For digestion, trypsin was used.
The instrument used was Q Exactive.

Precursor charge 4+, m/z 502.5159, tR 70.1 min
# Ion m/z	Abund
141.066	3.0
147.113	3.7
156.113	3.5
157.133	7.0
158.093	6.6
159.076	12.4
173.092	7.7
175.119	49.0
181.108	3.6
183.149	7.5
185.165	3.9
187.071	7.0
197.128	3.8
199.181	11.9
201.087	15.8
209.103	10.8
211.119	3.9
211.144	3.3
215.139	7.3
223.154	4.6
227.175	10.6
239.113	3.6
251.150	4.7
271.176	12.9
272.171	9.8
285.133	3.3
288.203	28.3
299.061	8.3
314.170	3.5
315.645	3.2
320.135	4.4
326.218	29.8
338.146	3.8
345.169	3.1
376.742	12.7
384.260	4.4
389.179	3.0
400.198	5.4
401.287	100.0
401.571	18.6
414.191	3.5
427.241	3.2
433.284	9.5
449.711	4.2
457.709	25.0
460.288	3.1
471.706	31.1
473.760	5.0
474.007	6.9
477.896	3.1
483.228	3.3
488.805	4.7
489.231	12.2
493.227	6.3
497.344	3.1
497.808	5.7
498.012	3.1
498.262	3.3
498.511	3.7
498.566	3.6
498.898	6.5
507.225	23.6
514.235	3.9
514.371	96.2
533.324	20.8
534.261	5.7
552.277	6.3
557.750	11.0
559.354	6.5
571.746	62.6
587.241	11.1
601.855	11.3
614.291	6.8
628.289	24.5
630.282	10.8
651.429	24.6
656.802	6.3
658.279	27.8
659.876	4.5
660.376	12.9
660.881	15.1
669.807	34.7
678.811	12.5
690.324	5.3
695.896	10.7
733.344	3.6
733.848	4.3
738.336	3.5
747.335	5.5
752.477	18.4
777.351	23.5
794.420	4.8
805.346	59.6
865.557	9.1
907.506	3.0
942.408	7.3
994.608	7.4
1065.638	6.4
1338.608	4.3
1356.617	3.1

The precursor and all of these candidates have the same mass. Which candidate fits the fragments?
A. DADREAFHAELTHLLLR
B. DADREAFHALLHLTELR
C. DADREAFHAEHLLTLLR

DADREAFHAELTHLLLR (A).

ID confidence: 0.99
Fragment ions: 401.29 -> y3, 514.37 -> y4, 571.75 -> b10^2, 805.35 -> b7, 175.12 -> y1, 669.81 -> b12-H2O^2, 471.71 -> b8^2, 326.22 -> y5^2, 288.20 -> y2, 658.28 -> b6, 651.43 -> y5, 628.29 -> b11^2, 507.23 -> b9^2, 777.35 -> a7, 533.32 -> y9^2, 401.57 -> y10^3, 752.48 -> y6, 201.09 -> int EA, 271.18 -> y2-NH3, 376.74 -> y6^2, 678.81 -> b12^2, 159.08 -> a2, 199.18 -> int LL-CO, 601.86 -> y10^2, 587.24 -> b5, 630.28 -> a6, 209.10 -> int HA, 227.18 -> int LL, 433.28 -> y7^2, 865.56 -> y7, 173.09 -> int EA-CO, 994.61 -> y8, 942.41 -> b8, 215.14 -> int LT, 187.07 -> b2, 474.01 -> y16^4 isotope, 158.09 -> y1-NH3, 1065.64 -> y9, 497.81 -> y8^2, 747.34 -> b13^2, 473.76 -> y16^4, 251.15 -> int HL, 488.81 -> y8-H2O^2, 223.15 -> int HL-CO, 320.14 -> int HAE-H2O, 384.26 -> y3-NH3, 1338.61 -> b12-H2O, 211.12 -> int TH-CO, 338.15 -> int HAE, 197.13 -> int LT-H2O, 498.51 -> prec-NH3^4 isotope, 181.11 -> int HA-CO, 239.11 -> int TH, 498.57 -> b13^3, 314.17 -> int AEL, 738.34 -> b13-H2O^2, 285.13 -> int FH, 498.26 -> prec-NH3^4, 427.24 -> y14^4, 497.34 -> y4-NH3, 498.01 -> prec-H2O^4, 1356.62 -> b12